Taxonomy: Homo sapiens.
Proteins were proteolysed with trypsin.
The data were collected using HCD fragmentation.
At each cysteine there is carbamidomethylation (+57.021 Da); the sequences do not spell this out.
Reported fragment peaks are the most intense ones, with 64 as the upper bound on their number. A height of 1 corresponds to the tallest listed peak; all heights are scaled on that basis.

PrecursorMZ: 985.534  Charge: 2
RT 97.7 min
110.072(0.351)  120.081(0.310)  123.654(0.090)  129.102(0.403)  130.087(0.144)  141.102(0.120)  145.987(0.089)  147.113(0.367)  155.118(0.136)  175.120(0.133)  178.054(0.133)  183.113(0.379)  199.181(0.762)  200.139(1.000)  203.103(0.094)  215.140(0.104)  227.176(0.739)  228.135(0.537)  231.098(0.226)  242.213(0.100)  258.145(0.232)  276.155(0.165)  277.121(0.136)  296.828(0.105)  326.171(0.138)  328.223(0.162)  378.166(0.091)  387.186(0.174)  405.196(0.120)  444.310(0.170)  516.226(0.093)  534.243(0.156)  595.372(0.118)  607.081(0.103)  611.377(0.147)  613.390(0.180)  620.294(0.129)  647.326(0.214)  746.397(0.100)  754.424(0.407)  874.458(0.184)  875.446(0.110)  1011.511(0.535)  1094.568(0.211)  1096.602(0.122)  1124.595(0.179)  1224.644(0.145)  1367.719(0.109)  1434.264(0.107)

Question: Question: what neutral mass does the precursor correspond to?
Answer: 1969.053 Da, i.e. (m/z − 1.00728) × 2.

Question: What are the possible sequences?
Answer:
1. ILTEFELLHQVLEEEK, 90%

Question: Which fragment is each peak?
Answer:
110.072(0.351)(immonium H)  120.081(0.310)(immonium F)  123.654(0.090)(n/a)  129.102(0.403)(y1-H2O)  130.087(0.144)(y1-NH3)  141.102(0.120)(n/a)  145.987(0.089)(n/a)  147.113(0.367)(y1)  155.118(0.136)(n/a)  175.120(0.133)(n/a)  178.054(0.133)(n/a)  183.113(0.379)(n/a)  199.181(0.762)(a2)  200.139(1.000)(int. QV-CO)  203.103(0.094)(int. TE-CO)  215.140(0.104)(int. LT)  227.176(0.739)(b2)  228.135(0.537)(int. QV)  231.098(0.226)(int. TE)  242.213(0.100)(n/a)  258.145(0.232)(y2-H2O)  276.155(0.165)(y2)  277.121(0.136)(int. EF)  296.828(0.105)(n/a)  326.171(0.138)(n/a)  328.223(0.162)(b3)  378.166(0.091)(int. TEF)  387.186(0.174)(y3-H2O)  405.196(0.120)(y3)  444.310(0.170)(n/a)  516.226(0.093)(y4-H2O)  534.243(0.156)(y4)  595.372(0.118)(n/a)  607.081(0.103)(n/a)  611.377(0.147)(n/a)  613.390(0.180)(n/a)  620.294(0.129)(n/a)  647.326(0.214)(y5)  746.397(0.100)(y6)  754.424(0.407)(n/a)  874.458(0.184)(y7)  875.446(0.110)(n/a)  1011.511(0.535)(y8)  1094.568(0.211)(n/a)  1096.602(0.122)(b9)  1124.595(0.179)(y9)  1224.644(0.145)(n/a)  1367.719(0.109)(n/a)  1434.264(0.107)(n/a)

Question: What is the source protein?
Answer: E3 ubiquitin-protein ligase TRIM31 (TRIM31, Q9BZY9), residues 181 to 196.

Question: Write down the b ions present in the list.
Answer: b2, b3 and b9.

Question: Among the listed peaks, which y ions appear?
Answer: y1, y2, y3, y4, y5, y6, y7, y8 and y9.

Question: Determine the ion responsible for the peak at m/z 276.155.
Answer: The annotation at m/z 276.155 is y2, which stands for the last 2 residues (EK), charge 1+.